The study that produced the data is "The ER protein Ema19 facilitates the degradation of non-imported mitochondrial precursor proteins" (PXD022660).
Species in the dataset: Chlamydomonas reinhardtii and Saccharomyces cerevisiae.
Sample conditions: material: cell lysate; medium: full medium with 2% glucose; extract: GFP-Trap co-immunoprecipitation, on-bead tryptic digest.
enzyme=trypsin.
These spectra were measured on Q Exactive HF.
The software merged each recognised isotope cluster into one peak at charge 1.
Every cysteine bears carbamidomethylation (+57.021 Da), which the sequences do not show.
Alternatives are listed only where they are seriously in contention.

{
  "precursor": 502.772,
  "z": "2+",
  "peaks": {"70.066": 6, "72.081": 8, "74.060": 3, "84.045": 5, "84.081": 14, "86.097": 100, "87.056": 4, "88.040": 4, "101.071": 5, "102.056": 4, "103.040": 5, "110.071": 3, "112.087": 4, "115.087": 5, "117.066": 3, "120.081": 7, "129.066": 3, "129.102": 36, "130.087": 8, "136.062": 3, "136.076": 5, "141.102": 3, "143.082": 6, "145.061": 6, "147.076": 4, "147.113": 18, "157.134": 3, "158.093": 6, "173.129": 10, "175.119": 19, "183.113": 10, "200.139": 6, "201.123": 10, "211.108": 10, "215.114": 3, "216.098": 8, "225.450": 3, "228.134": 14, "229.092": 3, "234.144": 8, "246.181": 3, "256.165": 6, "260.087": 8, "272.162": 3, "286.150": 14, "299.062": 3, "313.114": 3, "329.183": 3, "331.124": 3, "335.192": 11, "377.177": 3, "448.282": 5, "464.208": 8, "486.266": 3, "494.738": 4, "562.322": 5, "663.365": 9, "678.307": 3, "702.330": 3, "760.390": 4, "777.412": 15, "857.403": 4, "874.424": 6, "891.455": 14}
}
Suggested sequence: INNTNLTSK
Match probability: 99%
Modified residues: none
Molecular formula: C41H73N13O16
Calculated mass: 1003.5298 Da
Backbone bonds with an ion: 8 of 8
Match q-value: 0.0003
From protein: FACT complex subunit POB3 (POB3, Q04636)
Location: 140-148
Species: Saccharomyces cerevisiae
Measured neutral mass: 1003.529 Da
Matched peaks:
86.097  immonium L/I
129.102  y1-H2O
147.113  y1
777.412  y7
228.134  b2
84.081  immonium K-NH3
891.455  y8
335.192  y3
211.108  b2-NH3
663.365  y6
234.144  y2
216.098  internal NT
130.087  y1-NH3
200.139  a2
874.424  y8-NH3
562.322  y5
448.282  y4
87.056  immonium N
760.390  y7-NH3
329.183  internal TNL
229.092  internal NN
74.060  immonium T